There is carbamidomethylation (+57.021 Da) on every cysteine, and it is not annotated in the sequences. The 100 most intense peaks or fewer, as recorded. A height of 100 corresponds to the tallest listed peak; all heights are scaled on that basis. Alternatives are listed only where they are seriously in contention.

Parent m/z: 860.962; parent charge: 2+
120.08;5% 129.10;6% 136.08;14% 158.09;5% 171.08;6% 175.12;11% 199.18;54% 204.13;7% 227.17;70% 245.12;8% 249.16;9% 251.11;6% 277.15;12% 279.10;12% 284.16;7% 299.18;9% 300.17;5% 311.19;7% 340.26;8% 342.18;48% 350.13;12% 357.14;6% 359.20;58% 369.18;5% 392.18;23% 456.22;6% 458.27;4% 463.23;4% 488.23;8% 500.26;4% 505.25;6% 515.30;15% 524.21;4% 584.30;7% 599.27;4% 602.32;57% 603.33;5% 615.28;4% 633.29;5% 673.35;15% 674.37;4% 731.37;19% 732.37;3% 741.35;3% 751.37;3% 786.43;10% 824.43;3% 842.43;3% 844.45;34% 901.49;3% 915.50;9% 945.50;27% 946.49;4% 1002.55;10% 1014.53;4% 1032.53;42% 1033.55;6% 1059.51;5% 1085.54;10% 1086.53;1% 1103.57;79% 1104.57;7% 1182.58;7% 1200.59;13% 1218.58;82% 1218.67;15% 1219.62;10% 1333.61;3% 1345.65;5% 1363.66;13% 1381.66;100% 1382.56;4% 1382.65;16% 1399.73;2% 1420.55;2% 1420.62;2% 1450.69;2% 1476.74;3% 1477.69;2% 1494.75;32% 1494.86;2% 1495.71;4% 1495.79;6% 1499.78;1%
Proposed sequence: LLICYASNLASGVPSR
P(correct): 0.85
Elemental formula: C75H125N21O23S
Calculated monoisotopic mass: 1719.8978 Da
Bonds covered: 8 of 15
Measured neutral mass: 1719.909 Da
Fragment matches: 175.12: y1 | 359.20: y3 | 458.27: y4 | 515.30: y5 | 602.32: y6 | 673.35: y7 | 1381.66: y13 | 1494.75: y14 | 227.17: b2 | 340.26: b3 | 158.09: y1-NH3 | 245.12: y2-NH3 | 342.18: y3-NH3 | 1363.66: y13-H2O | 1476.74: y14-H2O | 1477.69: y14-NH3 | 199.18: a2 | 284.16: internal VPS | 136.08: imm(Y) | 603.33: y6 isotope

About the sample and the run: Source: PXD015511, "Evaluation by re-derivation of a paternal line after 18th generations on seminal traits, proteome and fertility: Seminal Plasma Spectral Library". Sample species: Oryctolagus cuniculus. Recorded for this sample: strain: paternal line R; material: seminal plasma; extract: 1D SDS-PAGE gel slices, in-gel trypsin digest. Proteolysis: trypsin. MS used: TripleTOF 5600.